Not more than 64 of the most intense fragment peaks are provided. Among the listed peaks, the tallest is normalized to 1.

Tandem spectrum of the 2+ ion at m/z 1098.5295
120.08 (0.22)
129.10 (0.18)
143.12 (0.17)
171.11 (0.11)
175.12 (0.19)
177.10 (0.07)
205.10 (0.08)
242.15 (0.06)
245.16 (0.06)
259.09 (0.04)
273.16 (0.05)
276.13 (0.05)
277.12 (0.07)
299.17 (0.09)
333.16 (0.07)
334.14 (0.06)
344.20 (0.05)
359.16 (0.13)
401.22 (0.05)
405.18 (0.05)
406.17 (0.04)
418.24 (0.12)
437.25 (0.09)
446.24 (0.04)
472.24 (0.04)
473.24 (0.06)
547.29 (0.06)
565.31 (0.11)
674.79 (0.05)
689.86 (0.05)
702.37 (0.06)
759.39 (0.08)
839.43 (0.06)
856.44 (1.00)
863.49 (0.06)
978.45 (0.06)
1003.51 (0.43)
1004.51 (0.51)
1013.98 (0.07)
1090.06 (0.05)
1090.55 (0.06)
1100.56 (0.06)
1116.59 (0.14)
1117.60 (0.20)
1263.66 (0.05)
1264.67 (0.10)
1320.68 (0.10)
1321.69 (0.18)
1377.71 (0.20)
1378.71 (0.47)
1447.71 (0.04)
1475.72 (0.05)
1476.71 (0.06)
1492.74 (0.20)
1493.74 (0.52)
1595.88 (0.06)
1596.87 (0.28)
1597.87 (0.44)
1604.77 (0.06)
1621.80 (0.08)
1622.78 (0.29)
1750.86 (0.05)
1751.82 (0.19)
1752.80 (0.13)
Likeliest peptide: GIAGFEEN[Deamidated]GGFIFPGHQYVR, probability 0.85
Molecular formula: C102H142N26O29
Calculated mass: 2195.0436 Da
Precursor mass error: +0.4 ppm
Share of listed intensity explained: 51%
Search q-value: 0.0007
Neutral mass: 2195.044 Da
Residues whose order the peaks leave open: G1-I2, Y18-V19
Fragment ions:
120.08	imm. F
143.12	a2
171.11	b2
175.12	y1
177.10	GF-CO internal
205.10	GF internal
242.15	b3
259.09	EE internal
276.13	AGF internal
299.17	b4
334.14	GFE internal
405.18	AGFE internal
418.24	a5
437.25	y3
446.24	b5
565.31	y4
702.37	y5
759.39	y6
839.43	y7-NH3
856.44	y7
1003.51	y8
1004.51	y8 isotope
1116.59	y9
1263.66	y10
1320.68	y11
1377.71	y12
1475.72	y13-NH3
1492.74	y13
1604.77	y14-NH3

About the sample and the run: The sample: organism: Metallosphaera javensis; material: whole cells; treatment: none (host monoculture). The protease here was trypsin. MS/MS on Orbitrap Exploris 480, fragmentation by HCD.